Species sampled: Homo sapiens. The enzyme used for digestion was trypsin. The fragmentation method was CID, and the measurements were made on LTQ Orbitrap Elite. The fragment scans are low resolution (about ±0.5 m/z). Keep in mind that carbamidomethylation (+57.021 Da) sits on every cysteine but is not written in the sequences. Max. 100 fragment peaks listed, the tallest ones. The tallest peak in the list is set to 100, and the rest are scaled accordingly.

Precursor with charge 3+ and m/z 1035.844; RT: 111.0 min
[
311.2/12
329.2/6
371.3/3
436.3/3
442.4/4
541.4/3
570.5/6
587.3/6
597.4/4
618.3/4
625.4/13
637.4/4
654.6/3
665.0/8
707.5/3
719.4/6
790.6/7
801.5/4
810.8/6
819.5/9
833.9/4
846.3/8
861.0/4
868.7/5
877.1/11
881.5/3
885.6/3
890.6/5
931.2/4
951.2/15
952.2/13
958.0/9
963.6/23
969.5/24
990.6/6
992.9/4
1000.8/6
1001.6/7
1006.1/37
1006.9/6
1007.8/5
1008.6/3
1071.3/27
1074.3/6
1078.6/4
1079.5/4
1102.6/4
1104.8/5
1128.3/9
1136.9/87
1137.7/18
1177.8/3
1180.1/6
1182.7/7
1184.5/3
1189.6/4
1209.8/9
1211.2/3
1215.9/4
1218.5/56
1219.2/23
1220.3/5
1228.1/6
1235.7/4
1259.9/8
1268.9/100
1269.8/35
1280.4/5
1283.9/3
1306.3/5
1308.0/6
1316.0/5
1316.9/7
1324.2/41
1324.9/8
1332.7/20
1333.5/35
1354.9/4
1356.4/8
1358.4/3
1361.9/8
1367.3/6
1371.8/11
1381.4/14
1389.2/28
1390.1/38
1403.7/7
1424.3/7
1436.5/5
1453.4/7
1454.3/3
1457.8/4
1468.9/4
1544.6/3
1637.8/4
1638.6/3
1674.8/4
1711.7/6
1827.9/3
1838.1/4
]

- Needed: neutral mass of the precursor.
  3104.510 Da = 3 × (m/z − 1.00728).

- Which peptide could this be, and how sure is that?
  * LSQLQTYMIQFDQYIKDSYDLHDLK (prob. 99%)

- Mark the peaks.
  b3-H2O: 311.2
b3: 329.2
b4: 442.4
y5: 625.4
y13++: 819.5
y14++: 877.1
y23+++: 969.5
y8: 990.6
y17++: 1071.3
b9: 1078.6
y18++: 1136.9
b10-NH3: 1189.6
y19++: 1218.5
y20-H2O++: 1259.9
y20++: 1268.9
y21++: 1332.7
y22++: 1389.2
y23++: 1453.4
b12: 1468.9
y13: 1637.8

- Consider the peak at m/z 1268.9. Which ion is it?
  Ion y20++ is the peak at m/z 1268.9: the last 20 residues (TYMIQFDQYIKDSYDLHDLK), charge 2+.

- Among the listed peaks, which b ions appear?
  b3, b4, b9 and b12.

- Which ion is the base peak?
  The peak at m/z 1268.9 comes from y20++, that is, the last 20 residues (TYMIQFDQYIKDSYDLHDLK), charge 2+.